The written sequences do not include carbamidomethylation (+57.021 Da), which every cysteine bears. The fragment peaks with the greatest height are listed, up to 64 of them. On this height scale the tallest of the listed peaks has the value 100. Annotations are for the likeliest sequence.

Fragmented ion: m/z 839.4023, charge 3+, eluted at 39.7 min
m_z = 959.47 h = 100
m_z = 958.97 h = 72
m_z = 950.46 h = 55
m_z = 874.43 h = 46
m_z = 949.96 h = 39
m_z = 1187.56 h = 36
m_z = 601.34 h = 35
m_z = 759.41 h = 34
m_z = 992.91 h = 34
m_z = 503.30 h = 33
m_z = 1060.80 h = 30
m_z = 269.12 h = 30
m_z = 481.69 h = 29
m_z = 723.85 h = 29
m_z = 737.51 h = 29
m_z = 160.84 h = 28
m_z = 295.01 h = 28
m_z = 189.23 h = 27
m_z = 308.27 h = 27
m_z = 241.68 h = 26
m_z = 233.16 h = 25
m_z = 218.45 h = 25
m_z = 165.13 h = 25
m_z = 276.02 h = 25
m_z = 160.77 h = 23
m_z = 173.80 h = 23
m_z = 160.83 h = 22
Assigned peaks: 601.34 = y5, 759.41 = y7 +GT, 874.43 = y8 +D, 1187.56 = y11 +PSE, 958.97 = y18++, 949.96 = y18-H2O++, 950.46 = y18-NH3++, 959.47 = y18++ M+1
Top hit: GIDNEAPPLTYTGPSEDGTAQVQR (60%); another sequence or form (40%)

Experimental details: Biological source: Mycolicibacterium smegmatis. The sample: material: cells; genotype: CarD-FLAG; treatment: anhydrotetracycline induction; dose: 1 ng/mL anhydrotetracycline; time: stationary phase (24 h); medium: Middlebrook 7H9 with 0.2% glycerol and 0.05% Tween 80; extract: anti-FLAG immunoprecipitation eluate. Proteolysis was carried out with trypsin. Data were collected with HCD fragmentation on Orbitrap Fusion Lumos.